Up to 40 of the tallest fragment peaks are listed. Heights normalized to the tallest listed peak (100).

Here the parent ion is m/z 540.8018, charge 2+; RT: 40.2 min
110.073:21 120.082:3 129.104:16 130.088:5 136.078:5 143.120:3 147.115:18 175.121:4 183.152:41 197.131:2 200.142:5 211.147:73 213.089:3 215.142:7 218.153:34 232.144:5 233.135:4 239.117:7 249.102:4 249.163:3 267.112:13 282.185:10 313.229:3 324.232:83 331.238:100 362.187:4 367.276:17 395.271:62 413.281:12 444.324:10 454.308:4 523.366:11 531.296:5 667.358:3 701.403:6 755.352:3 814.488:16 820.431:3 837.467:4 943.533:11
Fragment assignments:
y1 +R	175.121
y2 +G	232.144
y6	701.403
y7 +I	814.488
y8 +E	943.533
b2 +HE	267.112
b2-H2O	249.102
b3-H2O	362.187
a2	239.117
imm H	110.073
Proposed sequence: HEINLLEGR (high, 90%)
PTMs: none
Share of listed intensity explained: 14%
Cleavages seen: 5 of 8
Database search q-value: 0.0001
Neutral mass: 1079.589 Da
Residues whose order the peaks leave open: N4-E7

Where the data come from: Sample conditions: material: bacterial cells; medium: meat simulation medium; time: exponential growth phase. The digesting enzyme was trypsin. Spectra were recorded on Q Exactive HF-X using HCD fragmentation.